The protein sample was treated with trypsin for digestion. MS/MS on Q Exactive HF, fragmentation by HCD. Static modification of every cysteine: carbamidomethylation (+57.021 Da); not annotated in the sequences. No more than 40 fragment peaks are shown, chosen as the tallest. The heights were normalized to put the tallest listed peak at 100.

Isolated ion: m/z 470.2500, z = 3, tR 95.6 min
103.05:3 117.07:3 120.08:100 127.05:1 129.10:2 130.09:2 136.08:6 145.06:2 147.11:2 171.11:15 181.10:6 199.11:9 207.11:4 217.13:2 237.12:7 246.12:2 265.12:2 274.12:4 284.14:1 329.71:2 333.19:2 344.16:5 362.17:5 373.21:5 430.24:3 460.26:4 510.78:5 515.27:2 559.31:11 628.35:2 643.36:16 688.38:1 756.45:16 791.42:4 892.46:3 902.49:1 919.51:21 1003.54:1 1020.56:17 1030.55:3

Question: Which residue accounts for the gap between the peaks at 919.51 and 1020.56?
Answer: The spacing comes out at 101.05. That corresponds to threonine (T), residue mass 101.05.

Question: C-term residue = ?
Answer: K, lysine.

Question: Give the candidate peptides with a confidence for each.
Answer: GSFPTYLGRPWK
Conf.: 99%
Competing matches: none in contention

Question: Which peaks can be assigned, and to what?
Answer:
147.11	y1
333.19	y2
430.24	y3
643.36	y5
756.45	y6
919.51	y7
460.26	y7^2
1020.56	y8
510.78	y8^2
559.31	y9^2
373.21	y9^3
145.06	b2
129.10	y1-18
130.09	y1-17
207.11	y3-17^2
902.49	y7-17
1003.54	y8-17
127.05	b2-18
274.12	b3-18
117.07	a2
171.11	int(LG)
181.10	int(PT-18)
199.11	int(PT)
237.12	int(TY-28)
265.12	int(TY)
284.14	int(PW)
344.16	int(PTY-18)
362.17	int(PTY)
688.38	int(PTYLGR)
120.08	Imm-F
136.08	Imm-Y